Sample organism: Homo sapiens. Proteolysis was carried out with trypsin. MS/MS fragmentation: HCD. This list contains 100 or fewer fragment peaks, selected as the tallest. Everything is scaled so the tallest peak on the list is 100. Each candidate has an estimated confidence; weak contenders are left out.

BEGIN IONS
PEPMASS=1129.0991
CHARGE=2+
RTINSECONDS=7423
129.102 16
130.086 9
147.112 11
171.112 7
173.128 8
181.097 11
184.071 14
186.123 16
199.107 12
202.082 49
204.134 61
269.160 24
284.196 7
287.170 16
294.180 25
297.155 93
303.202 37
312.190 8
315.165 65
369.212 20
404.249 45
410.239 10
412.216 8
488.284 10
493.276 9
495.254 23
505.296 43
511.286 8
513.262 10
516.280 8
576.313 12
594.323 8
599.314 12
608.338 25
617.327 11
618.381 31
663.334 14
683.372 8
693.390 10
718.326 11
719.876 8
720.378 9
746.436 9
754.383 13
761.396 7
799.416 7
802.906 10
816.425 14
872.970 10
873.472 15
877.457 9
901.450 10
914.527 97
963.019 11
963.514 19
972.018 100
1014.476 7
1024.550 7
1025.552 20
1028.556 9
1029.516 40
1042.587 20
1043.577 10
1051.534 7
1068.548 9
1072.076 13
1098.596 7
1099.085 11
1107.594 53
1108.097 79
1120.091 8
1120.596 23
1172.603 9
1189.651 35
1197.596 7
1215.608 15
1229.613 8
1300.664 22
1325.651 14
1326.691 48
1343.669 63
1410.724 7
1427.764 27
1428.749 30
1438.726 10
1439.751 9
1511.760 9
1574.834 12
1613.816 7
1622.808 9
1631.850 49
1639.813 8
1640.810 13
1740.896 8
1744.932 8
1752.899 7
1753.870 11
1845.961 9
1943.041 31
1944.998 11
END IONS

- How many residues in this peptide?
  Peptide length = 21 residues.

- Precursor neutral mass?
  Using (m/z − 1.00728) × 2, the mass is 2256.184 Da.

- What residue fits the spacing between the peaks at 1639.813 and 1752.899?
  The gap comes to 113.086. The residue that fits is leucine or isoleucine (L/I), residue mass 113.084.

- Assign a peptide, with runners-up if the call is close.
  [+43.0058]-ASLPTLGFTHFQPAQLTTVGK 99%

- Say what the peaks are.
  147.112,y1
204.134,y2
303.202,y3
404.249,y4
505.296,y5
618.381,y6
746.436,y7
914.527,y9
1042.587,y10
1189.651,y11
1427.764,y13
1574.834,y14
1631.850,y15
816.425,y15++
1744.932,y16
872.970,y16++
1943.041,y18
972.018,y18++
1028.556,y19++
1072.076,y20++
202.082,b2
315.165,b3
412.216,b4
513.262,b5
683.372,b7
1068.548,b10
1215.608,b11
1343.669,b12
1511.760,b14
1639.813,b15
1752.899,b16
129.102,y1-H2O
130.086,y1-NH3
186.123,y2-H2O
1025.552,y10-NH3
1410.724,y13-NH3
963.019,y18-H2O++
963.514,y18-NH3++
184.071,b2-H2O
297.155,b3-H2O
495.254,b5-H2O
608.338,b6-H2O
1197.596,b11-H2O
1325.651,b12-H2O
663.334,b12-H2O++
287.170,a3
1120.091,precursor-H2O++
171.112,internal-LG
181.097,internal-PT-H2O
199.107,internal-PT
294.180,internal-LPT-H2O
312.190,internal-LPT
369.212,internal-PTLG
410.239,internal-PAQL
511.286,internal-PAQLT
516.280,internal-PTLGF
617.327,internal-PTLGFT
873.472,y16++ iso1
1640.810,b15 iso1

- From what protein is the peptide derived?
  Adenylosuccinate lyase (ADSL, P30566), residues 150 to 170.

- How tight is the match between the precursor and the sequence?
  The calculated m/z equals 1129.1024; accordingly, the error equals -2.9 ppm.

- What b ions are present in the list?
  b2, b3, b4, b5, b7, b10, b11, b12, b14, b15 and b16.